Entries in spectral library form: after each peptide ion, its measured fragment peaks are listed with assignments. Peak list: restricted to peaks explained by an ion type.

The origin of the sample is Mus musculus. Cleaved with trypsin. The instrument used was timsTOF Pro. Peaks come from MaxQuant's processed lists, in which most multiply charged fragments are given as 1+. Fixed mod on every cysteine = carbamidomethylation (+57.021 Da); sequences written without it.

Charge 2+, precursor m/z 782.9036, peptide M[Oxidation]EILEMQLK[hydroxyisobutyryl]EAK
277.085/1.7 b2
347.194/2.2 y3
390.170/9.8 b3
503.254/3.2 b4
561.328/2.7 y4
604.303/1.3 a5
632.296/5.6 b5
674.410/3.6 y5
763.336/2.2 b6
802.469/3.3 y6
933.506/7.9 y7
1062.550/9.8 y8
1175.638/9.5 y9
1288.716/2.8 y10
1564.804/100.0 precursor
ID confidence: 0.90